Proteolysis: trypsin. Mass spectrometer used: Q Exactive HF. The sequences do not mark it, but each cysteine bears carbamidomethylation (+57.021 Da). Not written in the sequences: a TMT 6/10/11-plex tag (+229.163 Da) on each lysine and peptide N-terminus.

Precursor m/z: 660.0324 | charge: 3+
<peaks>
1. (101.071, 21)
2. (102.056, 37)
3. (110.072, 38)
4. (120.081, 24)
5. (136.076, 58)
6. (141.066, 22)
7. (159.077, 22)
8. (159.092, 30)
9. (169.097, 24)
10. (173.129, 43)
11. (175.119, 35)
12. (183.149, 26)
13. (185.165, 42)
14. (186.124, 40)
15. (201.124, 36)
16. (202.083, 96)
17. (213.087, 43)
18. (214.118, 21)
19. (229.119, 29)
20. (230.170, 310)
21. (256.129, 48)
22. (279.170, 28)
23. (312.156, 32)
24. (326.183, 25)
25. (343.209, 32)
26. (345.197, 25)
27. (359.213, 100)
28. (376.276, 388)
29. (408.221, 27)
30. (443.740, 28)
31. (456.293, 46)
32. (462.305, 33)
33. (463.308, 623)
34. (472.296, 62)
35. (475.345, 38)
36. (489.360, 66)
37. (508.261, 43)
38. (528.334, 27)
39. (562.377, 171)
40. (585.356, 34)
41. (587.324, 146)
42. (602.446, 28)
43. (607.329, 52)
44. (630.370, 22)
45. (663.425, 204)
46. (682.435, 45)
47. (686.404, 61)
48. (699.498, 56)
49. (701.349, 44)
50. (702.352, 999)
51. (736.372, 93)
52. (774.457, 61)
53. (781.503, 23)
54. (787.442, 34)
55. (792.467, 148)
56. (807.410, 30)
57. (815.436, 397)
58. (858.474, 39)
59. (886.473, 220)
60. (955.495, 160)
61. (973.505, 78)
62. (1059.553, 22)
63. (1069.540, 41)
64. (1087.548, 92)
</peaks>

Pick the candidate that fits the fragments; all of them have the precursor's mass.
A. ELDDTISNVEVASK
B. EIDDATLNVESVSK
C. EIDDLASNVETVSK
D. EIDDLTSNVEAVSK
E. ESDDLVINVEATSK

Final answer: C, EIDDLASNVETVSK.

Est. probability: 0.99
Fragment annotation:
ion	m/z
y1	376.28
y2	463.31
y3	562.38
y4	663.43
y5	792.47
b1	359.21
b2	472.30
b3	587.32
b4	702.35
b5	815.44
b6	886.47
b7	973.51
b8	1087.55
y5-H2O	774.46
b7-H2O	955.50
b8-H2O	1069.54
a5	787.44
a6	858.47
a8	1059.55
int(AS-H2O)	141.07
int(AS)	159.08
int(TV-CO)	173.13
int(NV-CO)	186.12
int(TV)	201.12
int(SN)	202.08
int(NV)	214.12
int(ID)	229.12
Imm-E	102.06
whole tag	230.17